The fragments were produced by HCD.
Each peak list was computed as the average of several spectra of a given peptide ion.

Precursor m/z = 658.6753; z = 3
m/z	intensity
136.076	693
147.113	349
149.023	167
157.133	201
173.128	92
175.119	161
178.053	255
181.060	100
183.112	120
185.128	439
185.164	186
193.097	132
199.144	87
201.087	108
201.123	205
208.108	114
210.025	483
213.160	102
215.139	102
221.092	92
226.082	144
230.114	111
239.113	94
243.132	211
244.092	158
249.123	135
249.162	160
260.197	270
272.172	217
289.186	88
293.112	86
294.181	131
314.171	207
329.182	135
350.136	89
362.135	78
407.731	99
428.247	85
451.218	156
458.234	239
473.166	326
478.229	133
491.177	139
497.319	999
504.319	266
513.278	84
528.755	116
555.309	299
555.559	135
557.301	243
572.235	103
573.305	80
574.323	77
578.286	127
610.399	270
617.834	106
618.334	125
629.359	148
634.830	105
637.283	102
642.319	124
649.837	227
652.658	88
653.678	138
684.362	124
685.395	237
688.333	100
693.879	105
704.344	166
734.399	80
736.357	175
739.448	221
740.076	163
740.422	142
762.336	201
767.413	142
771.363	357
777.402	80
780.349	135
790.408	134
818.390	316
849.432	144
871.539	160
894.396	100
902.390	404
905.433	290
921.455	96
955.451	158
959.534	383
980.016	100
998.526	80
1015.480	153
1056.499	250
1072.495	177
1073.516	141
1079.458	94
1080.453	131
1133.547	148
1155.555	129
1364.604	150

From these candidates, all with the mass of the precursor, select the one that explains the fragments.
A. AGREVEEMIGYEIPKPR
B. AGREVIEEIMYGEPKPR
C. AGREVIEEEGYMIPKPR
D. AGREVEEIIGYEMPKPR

Answer: A, AGREVEEMIGYEIPKPR. Matching b and y ions: 14 for A, 5 for B, 7 for C and 7 for D.

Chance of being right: 99%
Annotated peaks: 136.076 -> Y immonium; 175.119 -> y1; 249.162 -> y4 2+; 272.172 -> y2; 350.136 -> internal-GYE; 497.319 -> y4; 513.278 -> b5; 610.399 -> y5; 642.319 -> b6; 652.658 -> p-H2O 3+; 739.448 -> y6; 771.363 -> b7; 902.390 -> b8; 959.534 -> y8; 1015.480 -> b9; 1072.495 -> b10; 1073.516 -> b10 13C; 1364.604 -> b12